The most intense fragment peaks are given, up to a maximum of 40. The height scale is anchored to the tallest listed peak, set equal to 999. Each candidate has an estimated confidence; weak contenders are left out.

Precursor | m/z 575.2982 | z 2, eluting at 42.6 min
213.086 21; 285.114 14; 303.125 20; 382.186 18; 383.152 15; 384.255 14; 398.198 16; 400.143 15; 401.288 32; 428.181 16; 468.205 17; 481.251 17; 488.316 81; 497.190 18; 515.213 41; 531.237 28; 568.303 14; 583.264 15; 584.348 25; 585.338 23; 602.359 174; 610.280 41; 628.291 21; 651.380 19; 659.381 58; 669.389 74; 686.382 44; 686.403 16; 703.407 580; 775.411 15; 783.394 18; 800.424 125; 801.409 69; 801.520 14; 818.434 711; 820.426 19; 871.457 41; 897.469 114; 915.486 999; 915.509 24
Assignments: {"y3 +LLR": 401.288, "y4 +S": 488.316, "y5 +N": 602.359, "y6 +T": 703.407, "y7 +D": 818.434, "y8 +P": 915.486, "y3-NH3": 384.255, "y5-H2O": 584.348, "y5-NH3": 585.338, "y6-NH3": 686.382, "y7-H2O": 800.424, "y7-NH3": 801.409, "y8-H2O": 897.469, "internal-PD": 213.086, "internal-PDTNSL": 628.291}
ID: AYPDTNSLLR (confident, 99%)
Mods: none; Monoisotopic mass: 1148.5826 Da; Mass error: -0.6 ppm; Bonds covered: 6 of 9; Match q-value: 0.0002; From protein: Complement C3-like (LOC113065133, A0A6P6M5W1); Location: 315-324; Residues whose order the peaks leave open: A1-Y2, L8-R10

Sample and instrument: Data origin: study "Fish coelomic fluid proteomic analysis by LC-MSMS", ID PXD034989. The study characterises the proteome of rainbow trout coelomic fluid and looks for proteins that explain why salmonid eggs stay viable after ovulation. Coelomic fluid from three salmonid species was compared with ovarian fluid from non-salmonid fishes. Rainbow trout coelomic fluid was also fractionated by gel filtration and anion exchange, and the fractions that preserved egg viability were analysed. Cleaved with trypsin. Instrument of acquisition: timsTOF Pro.